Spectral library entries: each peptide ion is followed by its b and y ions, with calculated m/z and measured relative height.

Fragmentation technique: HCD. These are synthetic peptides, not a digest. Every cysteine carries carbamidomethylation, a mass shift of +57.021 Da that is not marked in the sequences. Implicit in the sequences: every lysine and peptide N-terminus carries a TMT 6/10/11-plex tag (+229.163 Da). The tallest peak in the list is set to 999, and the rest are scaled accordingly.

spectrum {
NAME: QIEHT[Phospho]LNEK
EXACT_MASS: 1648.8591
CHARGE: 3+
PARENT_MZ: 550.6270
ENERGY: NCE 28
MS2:
* mz=358.229 int=50 b(1)
* mz=369.211 int=529 b(4)++
* mz=376.276 int=400 y(1)
* mz=459.718 int=559 b(5)++
* mz=471.313 int=60 b(2)
* mz=505.318 int=390 y(2)
* mz=516.260 int=110 b(6)++
* mz=525.763 int=130 y(6)++
* mz=573.281 int=260 b(7)++
* mz=600.355 int=410 b(3)
* mz=619.361 int=999 y(3)
* mz=637.803 int=100 b(8)++
* mz=732.445 int=320 y(4)
* mz=737.414 int=300 b(4)
* mz=913.459 int=30 y(5)
}

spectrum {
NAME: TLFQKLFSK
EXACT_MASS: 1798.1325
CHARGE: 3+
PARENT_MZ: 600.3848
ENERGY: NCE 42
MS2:
* mz=331.218 int=939 b(1)
* mz=376.276 int=949 y(1)
* mz=444.302 int=689 b(2)
* mz=463.308 int=799 y(2)
* mz=538.847 int=589 b(5)++
* mz=540.863 int=190 y(5)++
* mz=591.370 int=529 b(3)
* mz=595.389 int=440 b(6)++
* mz=604.892 int=210 y(6)++
* mz=610.376 int=999 y(3)
* mz=668.923 int=190 b(7)++
* mz=678.426 int=470 y(7)++
* mz=719.429 int=390 b(4)
* mz=723.460 int=659 y(4)
* mz=734.968 int=280 y(8)++
}

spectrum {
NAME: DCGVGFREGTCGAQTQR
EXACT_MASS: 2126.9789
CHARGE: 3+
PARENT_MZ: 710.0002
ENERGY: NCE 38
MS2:
* mz=175.119 int=999 y(1)
* mz=303.178 int=160 y(2)
* mz=345.197 int=509 b(1)
* mz=404.225 int=140 y(3)
* mz=410.690 int=10 y(7)++
* mz=505.228 int=240 b(2)
* mz=511.258 int=70 b(7)++
* mz=532.284 int=100 y(4)
* mz=562.249 int=789 b(3)
* mz=575.779 int=30 b(8)++
* mz=603.321 int=120 y(5)
* mz=632.297 int=50 y(11)++
* mz=654.814 int=60 b(10)++
* mz=660.342 int=280 y(6)
* mz=661.318 int=460 b(4)
* mz=705.831 int=10 y(12)++
* mz=718.339 int=569 b(5)
* mz=734.341 int=30 y(13)++
* mz=734.829 int=80 b(11)++
* mz=763.340 int=210 b(12)++
* mz=783.876 int=20 y(14)++
* mz=798.858 int=80 b(13)++
* mz=812.386 int=30 y(15)++
* mz=820.373 int=180 y(7)
* mz=862.888 int=30 b(14)++
* mz=865.408 int=180 b(6)
* mz=892.402 int=140 y(16)++
* mz=913.412 int=20 b(15)++
* mz=921.421 int=70 y(8)
* mz=977.441 int=50 b(16)++
* mz=978.442 int=270 y(9)
* mz=1107.485 int=190 y(10)
}

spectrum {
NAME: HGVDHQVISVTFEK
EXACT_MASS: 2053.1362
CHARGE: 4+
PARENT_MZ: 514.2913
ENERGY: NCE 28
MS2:
* mz=326.697 int=160 y(3)++
* mz=334.849 int=30 b(7)+++
* mz=367.229 int=20 b(1)
* mz=372.543 int=20 b(8)+++
* mz=376.276 int=749 y(1)
* mz=377.221 int=50 y(4)++
* mz=388.206 int=40 b(5)++
* mz=401.554 int=50 b(9)+++
* mz=452.235 int=440 b(6)++
* mz=468.260 int=120 b(11)+++
* mz=501.770 int=749 b(7)++
* mz=505.318 int=999 y(2)
* mz=511.282 int=30 y(11)+++
* mz=523.319 int=20 b(3)
* mz=558.312 int=500 b(8)++
* mz=601.828 int=350 b(9)++
* mz=638.346 int=60 b(4)
* mz=651.362 int=70 b(10)++
* mz=652.387 int=390 y(3)
* mz=701.886 int=110 b(11)++
* mz=753.434 int=80 y(4)
* mz=766.420 int=10 y(11)++
* mz=775.405 int=40 b(5)
* mz=1002.532 int=10 b(7)
}

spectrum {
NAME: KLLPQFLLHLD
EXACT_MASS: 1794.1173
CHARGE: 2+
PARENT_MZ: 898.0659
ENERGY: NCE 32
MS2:
* mz=247.129 int=20 y(2)
* mz=384.188 int=460 y(3)
* mz=497.272 int=90 y(4)
* mz=519.857 int=120 b(5)++
* mz=587.428 int=90 b(1)
* mz=593.392 int=480 b(6)++
* mz=610.356 int=30 y(5)
* mz=649.934 int=979 b(7)++
* mz=700.512 int=90 b(2)
* mz=706.476 int=999 b(8)++
* mz=757.424 int=20 y(6)
* mz=775.005 int=559 b(9)++
* mz=813.596 int=360 b(3)
* mz=831.547 int=190 b(10)++
* mz=982.536 int=70 y(8)
* mz=1038.708 int=60 b(5)
* mz=1095.620 int=20 y(9)
* mz=1185.776 int=120 b(6)
* mz=1298.860 int=200 b(7)
* mz=1411.944 int=370 b(8)
}

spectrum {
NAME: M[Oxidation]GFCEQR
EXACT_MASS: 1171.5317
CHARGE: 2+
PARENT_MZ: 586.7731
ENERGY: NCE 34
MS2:
* mz=175.119 int=330 y(1)
* mz=303.178 int=999 y(2)
* mz=377.206 int=60 b(1)
* mz=432.220 int=20 y(3)
* mz=434.227 int=20 b(2)
* mz=581.295 int=80 b(3)
* mz=592.251 int=20 y(4)
* mz=739.319 int=20 y(5)
* mz=741.326 int=40 b(4)
* mz=796.341 int=100 y(6)
* mz=870.369 int=100 b(5)
* mz=998.427 int=30 b(6)
}

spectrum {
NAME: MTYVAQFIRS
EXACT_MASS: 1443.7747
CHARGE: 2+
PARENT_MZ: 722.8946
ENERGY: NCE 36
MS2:
* mz=262.151 int=162 y(2)
* mz=361.211 int=891 b(1)
* mz=375.235 int=81 y(3)
* mz=462.258 int=540 b(2)
* mz=522.303 int=108 y(4)
* mz=625.322 int=648 b(3)
* mz=650.362 int=108 y(5)
* mz=670.373 int=594 b(9)++
* mz=721.399 int=351 y(6)
* mz=724.390 int=999 b(4)
* mz=795.427 int=594 b(5)
* mz=820.468 int=243 y(7)
* mz=923.486 int=756 b(6)
* mz=983.531 int=270 y(8)
* mz=1070.554 int=324 b(7)
* mz=1084.579 int=567 y(9)
* mz=1183.638 int=108 b(8)
}

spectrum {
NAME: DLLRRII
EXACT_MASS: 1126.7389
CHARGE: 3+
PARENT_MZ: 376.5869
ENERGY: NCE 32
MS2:
* mz=132.102 int=30 y(1)
* mz=245.186 int=40 y(2)
* mz=279.198 int=50 y(4)++
* mz=335.740 int=140 y(5)++
* mz=345.197 int=879 b(1)
* mz=364.237 int=480 b(4)++
* mz=392.282 int=999 y(6)++
* mz=401.287 int=470 y(3)
* mz=458.281 int=789 b(2)
* mz=571.365 int=160 b(3)
}

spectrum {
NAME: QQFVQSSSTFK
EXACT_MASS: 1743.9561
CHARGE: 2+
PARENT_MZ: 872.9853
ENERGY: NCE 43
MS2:
* mz=358.229 int=999 b(1)
* mz=376.276 int=400 y(1)
* mz=486.287 int=859 b(2)
* mz=523.344 int=190 y(2)
* mz=624.392 int=90 y(3)
* mz=633.356 int=470 b(3)
* mz=711.424 int=80 y(4)
* mz=732.424 int=190 b(4)
* mz=798.456 int=60 y(5)
* mz=860.483 int=100 b(5)
* mz=885.488 int=80 y(6)
* mz=947.515 int=30 b(6)
* mz=1013.547 int=40 y(7)
* mz=1034.547 int=10 b(7)
* mz=1112.615 int=20 y(8)
* mz=1259.683 int=10 y(9)
}

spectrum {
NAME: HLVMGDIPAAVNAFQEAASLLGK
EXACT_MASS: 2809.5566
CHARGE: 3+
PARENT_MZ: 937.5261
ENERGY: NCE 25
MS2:
* mz=376.276 int=170 y(1)
* mz=433.297 int=999 y(2)
* mz=441.739 int=40 b(6)++
* mz=480.313 int=20 b(2)
* mz=498.281 int=60 b(7)++
* mz=546.381 int=659 y(3)
* mz=546.807 int=30 b(8)++
* mz=573.340 int=20 y(9)++
* mz=579.382 int=40 b(3)
* mz=582.326 int=110 b(9)++
* mz=617.844 int=190 b(10)++
* mz=646.874 int=10 y(10)++
* mz=659.465 int=250 y(4)
* mz=667.379 int=110 b(11)++
* mz=710.422 int=40 b(4)
* mz=724.400 int=170 b(12)++
* mz=746.497 int=400 y(5)
* mz=759.919 int=539 b(13)++
* mz=817.534 int=290 y(6)
* mz=833.453 int=100 b(14)++
* mz=882.471 int=130 b(6)
* mz=888.572 int=220 y(7)
* mz=897.482 int=160 b(15)++
* mz=908.512 int=70 y(16)++
* mz=962.003 int=440 b(16)++
* mz=995.555 int=430 b(7)
* mz=997.522 int=400 b(17)++
* mz=1017.614 int=150 y(8)
* mz=1033.041 int=320 b(18)++
* mz=1076.557 int=150 b(19)++
* mz=1133.099 int=40 b(20)++
* mz=1145.673 int=130 y(9)
* mz=1163.644 int=70 b(9)
* mz=1189.641 int=80 b(21)++
* mz=1218.151 int=20 b(22)++
* mz=1234.682 int=80 b(10)
* mz=1292.741 int=100 y(10)
* mz=1333.750 int=140 b(11)
* mz=1363.778 int=30 y(11)
* mz=1447.793 int=50 b(12)
* mz=1477.821 int=50 y(12)
* mz=1518.830 int=70 b(13)
* mz=1665.898 int=60 b(14)
}

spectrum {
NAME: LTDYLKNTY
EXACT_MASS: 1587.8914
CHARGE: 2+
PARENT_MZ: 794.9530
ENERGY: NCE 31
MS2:
* mz=343.254 int=380 b(1)
* mz=444.302 int=150 b(2)
* mz=559.329 int=999 b(3)
* mz=596.871 int=430 b(6)++
* mz=653.892 int=410 b(7)++
* mz=704.416 int=430 b(8)++
* mz=722.392 int=240 b(4)
* mz=754.430 int=290 y(4)
* mz=835.476 int=270 b(5)
* mz=867.514 int=200 y(5)
* mz=1030.577 int=759 y(6)
* mz=1145.604 int=180 y(7)
* mz=1246.652 int=490 y(8)
}